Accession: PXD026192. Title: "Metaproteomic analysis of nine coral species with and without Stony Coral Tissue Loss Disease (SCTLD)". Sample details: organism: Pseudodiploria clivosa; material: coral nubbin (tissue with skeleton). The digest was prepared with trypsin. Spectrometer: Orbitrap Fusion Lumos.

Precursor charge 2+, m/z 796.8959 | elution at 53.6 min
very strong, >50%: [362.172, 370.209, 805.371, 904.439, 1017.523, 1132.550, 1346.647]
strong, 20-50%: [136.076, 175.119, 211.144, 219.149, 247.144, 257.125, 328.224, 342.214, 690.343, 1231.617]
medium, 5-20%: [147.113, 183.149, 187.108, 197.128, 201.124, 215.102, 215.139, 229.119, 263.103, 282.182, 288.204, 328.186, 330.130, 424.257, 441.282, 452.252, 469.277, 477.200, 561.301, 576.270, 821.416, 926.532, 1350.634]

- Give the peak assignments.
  [(175.119, "y1+ +R"), (288.204, "y2+ +I"), (561.301, "y5+ +SGE"), (690.343, "y6+ +E"), (805.371, "y7+ +D"), (904.439, "y8+ +V"), (1017.523, "y9+ +L"), (1132.550, "y10+ +D"), (1231.617, "y11+ +V"), (1346.647, "y12+ +N[+0.9840]"), (247.144, "b2+ +VF"), (362.172, "b3+ +N[+0.9840]"), (576.270, "b5+ +VD"), (219.149, "a2+"), (187.108, "internal-N[+0.9840]V-CO"), (201.124, "internal-DL-CO"), (215.102, "internal-N[+0.9840]V"), (229.119, "internal-DL"), (263.103, "internal-FN[+0.9840]"), (328.186, "internal-VDL"), (330.130, "internal-N[+0.9840]VD"), (477.200, "internal-FN[+0.9840]VD")]

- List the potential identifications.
  VFN[+0.9840]VDLVDESGEIR (99%)

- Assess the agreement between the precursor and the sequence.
  The error is +2.7 ppm relative to the theoretical m/z of 796.8938.

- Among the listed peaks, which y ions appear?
  y1, y2, y5, y6, y7, y8, y9, y10, y11 and y12.